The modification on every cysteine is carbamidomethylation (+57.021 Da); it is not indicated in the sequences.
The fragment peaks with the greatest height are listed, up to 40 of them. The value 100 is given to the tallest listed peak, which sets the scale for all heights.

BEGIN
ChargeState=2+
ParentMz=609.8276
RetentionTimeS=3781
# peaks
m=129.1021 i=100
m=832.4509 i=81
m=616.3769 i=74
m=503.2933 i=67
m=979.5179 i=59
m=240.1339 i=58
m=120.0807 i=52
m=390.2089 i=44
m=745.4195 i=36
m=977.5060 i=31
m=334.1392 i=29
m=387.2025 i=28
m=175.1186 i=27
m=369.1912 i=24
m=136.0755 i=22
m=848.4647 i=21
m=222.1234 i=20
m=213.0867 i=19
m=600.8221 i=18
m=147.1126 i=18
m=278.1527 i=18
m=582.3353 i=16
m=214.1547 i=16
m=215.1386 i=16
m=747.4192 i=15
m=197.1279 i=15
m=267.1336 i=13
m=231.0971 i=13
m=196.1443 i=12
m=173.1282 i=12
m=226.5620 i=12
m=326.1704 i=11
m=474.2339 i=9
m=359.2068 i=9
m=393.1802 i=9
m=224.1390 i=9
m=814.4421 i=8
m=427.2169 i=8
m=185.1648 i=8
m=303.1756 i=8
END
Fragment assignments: imm. F 120.0807; y1 175.1186; b2-H2O 222.1234; b2 240.1339; y2 303.1756; a3 359.2068; b3-H2O 369.1912; b3 387.2025; y3 390.2089; b4 474.2339; y4 503.2933; precursor-H2O^2 600.8221; y5 616.3769; y6 745.4195; y7-H2O 814.4421; y7 832.4509; y8 979.5179
Possible sequences:
1. (pyro)-QKFSELLSQR | secure, 99%
Formula: C54H87N15O17 | Matched intensity: 59% | Bond coverage: 8 of 9 | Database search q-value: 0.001 | Source protein: Methionine synthase (Ferpe_0975, H9UC42) | Position in protein: 7-16 | Precursor neutral mass: 1217.641 Da

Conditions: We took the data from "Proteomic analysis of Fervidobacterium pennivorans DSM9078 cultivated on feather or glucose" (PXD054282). The sample analysed here came from Fervidobacterium pennivorans DSM 9078. Sample conditions: strain: DSM 9078; genome: CP003260. Proteolysis was carried out with trypsin. Spectrometer: Orbitrap Exploris 480.